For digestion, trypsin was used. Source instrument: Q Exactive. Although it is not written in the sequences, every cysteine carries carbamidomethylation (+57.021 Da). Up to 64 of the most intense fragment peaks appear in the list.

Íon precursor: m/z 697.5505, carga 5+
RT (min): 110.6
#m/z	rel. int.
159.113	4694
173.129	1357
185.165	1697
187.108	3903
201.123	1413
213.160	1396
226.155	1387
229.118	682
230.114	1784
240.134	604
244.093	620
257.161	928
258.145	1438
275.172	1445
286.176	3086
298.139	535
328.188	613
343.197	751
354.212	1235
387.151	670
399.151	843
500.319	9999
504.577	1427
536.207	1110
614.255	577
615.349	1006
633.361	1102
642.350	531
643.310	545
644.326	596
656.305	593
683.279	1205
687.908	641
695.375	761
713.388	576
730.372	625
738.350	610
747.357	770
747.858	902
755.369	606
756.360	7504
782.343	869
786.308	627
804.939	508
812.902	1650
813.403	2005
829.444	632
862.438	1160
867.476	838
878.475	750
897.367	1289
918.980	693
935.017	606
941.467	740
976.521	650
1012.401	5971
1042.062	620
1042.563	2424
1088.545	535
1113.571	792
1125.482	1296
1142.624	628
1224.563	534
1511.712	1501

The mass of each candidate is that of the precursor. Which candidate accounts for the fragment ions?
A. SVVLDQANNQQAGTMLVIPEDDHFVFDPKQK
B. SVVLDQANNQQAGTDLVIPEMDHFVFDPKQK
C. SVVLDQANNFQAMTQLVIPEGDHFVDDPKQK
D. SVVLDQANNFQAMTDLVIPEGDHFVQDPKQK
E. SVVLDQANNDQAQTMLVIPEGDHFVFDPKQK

SVVLDQANNFQAMTQLVIPEGDHFVDDPKQK, option C.

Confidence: near certain
What each peak is:
m/z 500.319: y4
m/z 756.360: y13++
m/z 159.113: a2
m/z 187.108: b2
m/z 286.176: b3
m/z 813.403: y14++ 13C
m/z 230.114: int(TQ)
m/z 185.165: int(VL-CO)
m/z 812.902: y14++
m/z 1511.712: y13
m/z 275.172: y2
m/z 258.145: y2-NH3
m/z 504.577: y13+++
m/z 201.123: int(LD-CO)
m/z 213.160: int(VL)
m/z 226.155: int(PK)
m/z 354.212: int(PKQ)
m/z 683.279: int(PEGDHF)
m/z 862.438: y15++
m/z 536.207: int(PEGDH)
m/z 615.349: y5
m/z 257.161: y2-H2O
m/z 747.858: y13-H2O++ 13C
m/z 399.151: int(PEGD)
m/z 1113.571: y9
m/z 747.357: y13-H2O++
m/z 695.375: b7-H2O
m/z 343.197: int(TQL)
m/z 941.467: b9
m/z 918.980: y16++
m/z 229.118: int(LD)
m/z 829.444: y7
m/z 730.372: y6
m/z 244.093: int(DQ)
m/z 328.188: int(VLD)
m/z 713.388: b7
m/z 643.310: y11++
m/z 1088.545: b10
m/z 642.350: b6